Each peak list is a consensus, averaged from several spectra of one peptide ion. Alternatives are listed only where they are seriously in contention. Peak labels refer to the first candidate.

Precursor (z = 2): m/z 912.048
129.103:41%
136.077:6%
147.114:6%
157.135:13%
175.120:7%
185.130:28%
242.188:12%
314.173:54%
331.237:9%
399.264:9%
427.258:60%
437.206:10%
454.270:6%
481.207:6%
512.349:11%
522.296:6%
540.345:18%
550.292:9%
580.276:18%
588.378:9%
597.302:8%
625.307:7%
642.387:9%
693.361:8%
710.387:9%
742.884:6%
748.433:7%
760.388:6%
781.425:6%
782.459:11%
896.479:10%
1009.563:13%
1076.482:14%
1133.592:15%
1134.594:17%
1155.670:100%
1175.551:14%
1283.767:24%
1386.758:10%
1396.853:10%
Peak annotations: 147.11 -> y1 +K; 331.24 -> y3 +AL; 588.38 -> y5 +EK; 1155.67 -> y10; 1283.77 -> y11 +K; 642.39 -> y11++; 1396.85 -> y12 +L; 185.13 -> b2 +AL; 314.17 -> b3 +E; 427.26 -> b4 +L; 540.35 -> b5 +L; 782.46 -> b14++; 129.10 -> y1-H2O; 242.19 -> y2-H2O; 157.14 -> a2; 399.26 -> a4; 512.35 -> a5
Proposed peptide: ALELLKPLLEDEKALK, near certain, 99%
Modified residues: none; Calculated monoisotopic mass: 1822.0816 Da; Explained intensity: 66%; Bond coverage: 9 of 15; Protein match: DNA polymerase I (polA, P00582); Species: Escherichia coli

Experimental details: Species of origin: Escherichia coli. Precursor fragmentation: HCD.